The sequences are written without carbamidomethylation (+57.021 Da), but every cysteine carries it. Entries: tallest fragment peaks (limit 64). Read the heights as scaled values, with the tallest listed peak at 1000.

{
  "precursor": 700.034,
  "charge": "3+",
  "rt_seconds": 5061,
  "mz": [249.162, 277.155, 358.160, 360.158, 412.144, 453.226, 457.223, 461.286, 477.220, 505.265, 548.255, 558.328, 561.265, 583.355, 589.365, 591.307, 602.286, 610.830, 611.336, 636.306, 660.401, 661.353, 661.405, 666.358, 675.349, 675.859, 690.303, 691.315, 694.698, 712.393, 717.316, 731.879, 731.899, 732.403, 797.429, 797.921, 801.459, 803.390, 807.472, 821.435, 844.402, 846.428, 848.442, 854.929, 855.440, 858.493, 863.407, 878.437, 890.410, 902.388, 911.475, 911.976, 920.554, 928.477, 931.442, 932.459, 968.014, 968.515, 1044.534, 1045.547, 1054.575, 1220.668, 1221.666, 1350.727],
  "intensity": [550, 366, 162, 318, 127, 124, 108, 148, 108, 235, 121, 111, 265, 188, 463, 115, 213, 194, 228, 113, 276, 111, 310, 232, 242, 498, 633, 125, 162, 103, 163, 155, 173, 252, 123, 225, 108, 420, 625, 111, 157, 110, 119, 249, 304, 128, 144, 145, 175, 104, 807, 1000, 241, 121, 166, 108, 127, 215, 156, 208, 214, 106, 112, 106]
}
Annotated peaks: {"589.37": "y5", "660.40": "y6", "807.47": "y7", "920.55": "y8", "1220.67": "y11", "610.83": "y11(2+)", "675.35": "y12(2+)", "731.90": "y13(2+)", "797.43": "y14(2+)", "854.93": "y15(2+)", "911.48": "y16(2+)", "968.01": "y17(2+)", "277.16": "b2", "505.27": "b4", "636.31": "b5", "878.44": "b7", "666.36": "y12-H2O(2+)", "846.43": "y15-NH3(2+)", "249.16": "a2", "358.16": "int(IEN[Deamidated])", "360.16": "int(IDM)", "611.34": "y11(2+) isotope", "732.40": "y13(2+) isotope", "911.98": "y16(2+) isotope", "968.52": "y17(2+) isotope", "1221.67": "y11 isotope"}
Candidates:
  YLIDMIEN[Deamidated]GQIFASINKK (0.85)
  YLIDMIENGQ[Deamidated]IFASINKK (0.10)
The site of the modification is ambiguous.
Chemical formula: C95H152N22O29S; Monoisotopic mass: 2097.0816 Da; Share of listed intensity explained: 52%; Cleavages seen: 11 of 17; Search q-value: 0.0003; Order not fixed by the main ion series: N8-Q10, S14-K18

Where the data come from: The sample was taken from Adineta vaga. Protein cleavage by trypsin. MS instrument: timsTOF Pro.